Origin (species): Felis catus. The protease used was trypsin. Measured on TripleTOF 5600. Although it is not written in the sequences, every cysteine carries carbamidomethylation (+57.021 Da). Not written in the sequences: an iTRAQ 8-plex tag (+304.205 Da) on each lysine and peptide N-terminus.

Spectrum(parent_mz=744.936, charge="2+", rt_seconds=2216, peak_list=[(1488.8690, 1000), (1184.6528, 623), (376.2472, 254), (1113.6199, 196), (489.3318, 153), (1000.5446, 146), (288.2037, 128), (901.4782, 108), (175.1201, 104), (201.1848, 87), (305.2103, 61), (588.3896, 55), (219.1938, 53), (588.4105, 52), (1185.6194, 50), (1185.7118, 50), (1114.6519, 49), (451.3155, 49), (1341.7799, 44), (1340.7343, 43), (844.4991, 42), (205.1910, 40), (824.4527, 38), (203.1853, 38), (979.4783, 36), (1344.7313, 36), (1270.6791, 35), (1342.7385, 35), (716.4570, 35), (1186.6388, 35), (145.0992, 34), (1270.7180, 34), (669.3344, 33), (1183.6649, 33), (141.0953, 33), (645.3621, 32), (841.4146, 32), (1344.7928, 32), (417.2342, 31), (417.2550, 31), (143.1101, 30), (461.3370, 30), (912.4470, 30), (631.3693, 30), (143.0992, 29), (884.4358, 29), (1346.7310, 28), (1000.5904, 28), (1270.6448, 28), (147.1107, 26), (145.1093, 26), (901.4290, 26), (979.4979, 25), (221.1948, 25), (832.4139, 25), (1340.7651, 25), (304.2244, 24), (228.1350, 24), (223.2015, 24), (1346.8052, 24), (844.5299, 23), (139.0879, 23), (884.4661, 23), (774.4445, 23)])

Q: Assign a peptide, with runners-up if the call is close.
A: ALVQQVEELR
Estimated confidence: very high, 99%

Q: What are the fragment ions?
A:
175.1201: y1
228.1350: int VQ
288.2037: y2
376.2472: b1
461.3370: a2
489.3318: b2
588.4105: b3
645.3621: y5
716.4570: b4
844.5299: b5
884.4358: y7-NH3
901.4782: y7
1000.5446: y8
1113.6199: y9
1183.6649: b8-H2O
1184.6528: b8-NH3
1488.8690: precursor

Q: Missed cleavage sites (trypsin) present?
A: None present.

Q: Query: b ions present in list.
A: b1, b2, b3, b4 and b5.

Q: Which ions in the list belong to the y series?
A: y1, y2, y5, y7, y8 and y9.